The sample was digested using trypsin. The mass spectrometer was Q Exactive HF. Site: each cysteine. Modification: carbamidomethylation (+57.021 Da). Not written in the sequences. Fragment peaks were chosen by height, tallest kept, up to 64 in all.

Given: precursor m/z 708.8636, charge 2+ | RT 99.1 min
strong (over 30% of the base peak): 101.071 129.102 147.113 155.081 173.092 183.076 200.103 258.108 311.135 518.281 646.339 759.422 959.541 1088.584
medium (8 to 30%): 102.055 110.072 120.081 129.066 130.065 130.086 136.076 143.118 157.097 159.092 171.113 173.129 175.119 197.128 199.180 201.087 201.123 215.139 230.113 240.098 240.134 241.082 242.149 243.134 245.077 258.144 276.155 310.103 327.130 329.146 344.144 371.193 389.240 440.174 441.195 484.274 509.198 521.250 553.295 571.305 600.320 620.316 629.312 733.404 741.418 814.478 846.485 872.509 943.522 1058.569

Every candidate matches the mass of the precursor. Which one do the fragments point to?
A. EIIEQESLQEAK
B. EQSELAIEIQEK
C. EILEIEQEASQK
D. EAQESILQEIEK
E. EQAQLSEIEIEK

The answer is D. Matching the b and y ions to the spectrum gives 2 for A, 5 for B, 2 for C, 11 for D and 7 for E.

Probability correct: 0.99
Peak labels: 101.071 is immonium Q; 102.055 is a1; 129.102 is y1-H2O; 130.086 is y1-NH3; 147.113 is y1; 173.092 is a2; 173.129 is internal SI-CO; 183.076 is b2-H2O; 200.103 is internal AQ; 201.087 is b2; 201.123 is internal SI; 215.139 is internal EI-CO; 230.113 is internal QE-CO; 240.098 is internal QE-H2O; 242.149 is internal LQ; 243.134 is internal EI; 258.108 is internal QE; 258.144 is y2-H2O; 276.155 is y2; 311.135 is b3-H2O; 329.146 is b3; 371.193 is internal LQE; 389.240 is y3; 440.174 is b4-H2O; 484.274 is internal ILQE; 518.281 is y4; 629.312 is y5-NH3; 646.339 is y5; 741.418 is y6-H2O; 759.422 is y6; 872.509 is y7; 959.541 is y8; 1088.584 is y9